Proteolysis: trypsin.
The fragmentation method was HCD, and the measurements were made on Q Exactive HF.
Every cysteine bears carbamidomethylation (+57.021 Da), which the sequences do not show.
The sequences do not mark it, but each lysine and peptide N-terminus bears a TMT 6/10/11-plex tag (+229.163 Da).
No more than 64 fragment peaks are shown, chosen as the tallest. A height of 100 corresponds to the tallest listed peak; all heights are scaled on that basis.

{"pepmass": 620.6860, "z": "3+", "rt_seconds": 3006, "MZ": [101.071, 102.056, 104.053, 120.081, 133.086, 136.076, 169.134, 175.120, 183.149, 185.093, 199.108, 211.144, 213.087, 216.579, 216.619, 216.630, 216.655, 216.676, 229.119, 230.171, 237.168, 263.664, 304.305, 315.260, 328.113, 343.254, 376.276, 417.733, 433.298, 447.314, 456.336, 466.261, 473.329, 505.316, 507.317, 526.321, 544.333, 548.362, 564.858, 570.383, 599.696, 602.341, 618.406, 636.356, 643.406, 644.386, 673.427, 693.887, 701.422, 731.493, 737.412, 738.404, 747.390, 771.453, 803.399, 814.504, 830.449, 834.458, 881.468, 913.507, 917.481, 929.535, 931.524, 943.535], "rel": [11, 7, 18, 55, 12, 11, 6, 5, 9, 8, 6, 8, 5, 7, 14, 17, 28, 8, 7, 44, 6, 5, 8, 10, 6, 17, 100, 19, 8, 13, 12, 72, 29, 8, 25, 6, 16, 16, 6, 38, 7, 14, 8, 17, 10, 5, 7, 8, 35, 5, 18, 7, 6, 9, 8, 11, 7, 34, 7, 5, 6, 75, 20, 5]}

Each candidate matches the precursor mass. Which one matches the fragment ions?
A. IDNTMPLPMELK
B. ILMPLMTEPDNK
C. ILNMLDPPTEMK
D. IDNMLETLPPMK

C.

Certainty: firm, 99%
Assigned peaks: y1 (376.276), y2 (507.317), y3 (636.356), y4 (737.412), y5 (834.458), y5(2+) (417.733), y6 (931.524), y6(2+) (466.261), b1 (343.254), b2 (456.336), b3 (570.383), b4 (701.422), b5 (814.504), b6 (929.535), y6-H2O (913.507), a1 (315.260), a4 (673.427), int DP-CO (185.093), int PT (199.108), int DP (213.087), int LD (229.119), E immonium (102.056), M immonium (104.053), whole tag (230.171)